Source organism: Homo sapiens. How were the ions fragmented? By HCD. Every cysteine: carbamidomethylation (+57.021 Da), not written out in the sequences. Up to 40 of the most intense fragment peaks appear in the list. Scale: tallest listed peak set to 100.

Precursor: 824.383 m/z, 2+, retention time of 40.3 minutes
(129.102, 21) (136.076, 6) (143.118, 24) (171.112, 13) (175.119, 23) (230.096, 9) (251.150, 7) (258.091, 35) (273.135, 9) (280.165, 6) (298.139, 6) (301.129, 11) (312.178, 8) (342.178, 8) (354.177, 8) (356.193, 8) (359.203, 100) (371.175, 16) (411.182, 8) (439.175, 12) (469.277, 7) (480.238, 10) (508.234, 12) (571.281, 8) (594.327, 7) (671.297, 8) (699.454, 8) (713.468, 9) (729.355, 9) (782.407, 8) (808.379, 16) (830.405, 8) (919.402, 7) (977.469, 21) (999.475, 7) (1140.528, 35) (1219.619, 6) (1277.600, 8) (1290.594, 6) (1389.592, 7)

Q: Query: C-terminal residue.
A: Residue: arginine (R).

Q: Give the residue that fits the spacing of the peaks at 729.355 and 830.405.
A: A difference of 101.050 is observed; it matches threonine (T), residue mass 101.048.

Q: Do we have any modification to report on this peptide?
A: Negative.

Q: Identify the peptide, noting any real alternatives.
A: PCIHYFTGTPDPSR - 0.99

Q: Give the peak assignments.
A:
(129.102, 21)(unknown) (136.076, 6)(Imm-Y) (143.118, 24)(unknown) (171.112, 13)(unknown) (175.119, 23)(y1) (230.096, 9)(a2) (251.150, 7)(IH internal) (258.091, 35)(b2) (273.135, 9)(HY-CO internal) (280.165, 6)(unknown) (298.139, 6)(unknown) (301.129, 11)(HY internal) (312.178, 8)(unknown) (342.178, 8)(y3-NH3) (354.177, 8)(unknown) (356.193, 8)(unknown) (359.203, 100)(y3) (371.175, 16)(b3) (411.182, 8)(CIH internal) (439.175, 12)(unknown) (469.277, 7)(unknown) (480.238, 10)(a4) (508.234, 12)(b4) (571.281, 8)(y5) (594.327, 7)(unknown) (671.297, 8)(b5) (699.454, 8)(unknown) (713.468, 9)(unknown) (729.355, 9)(y7) (782.407, 8)(unknown) (808.379, 16)(unknown) (830.405, 8)(y8) (919.402, 7)(unknown) (977.469, 21)(y9) (999.475, 7)(unknown) (1140.528, 35)(y10) (1219.619, 6)(unknown) (1277.600, 8)(y11) (1290.594, 6)(unknown) (1389.592, 7)(unknown)

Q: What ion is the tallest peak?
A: The signal at m/z 359.203 corresponds to y3, namely the last 3 residues (PSR), charge 1+.

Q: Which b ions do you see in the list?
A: b2, b3, b4 and b5.

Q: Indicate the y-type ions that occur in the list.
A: y1, y3, y5, y7, y8, y9, y10 and y11.

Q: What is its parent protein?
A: Secernin-1 (SCRN1, Q12765), residues 289 to 302.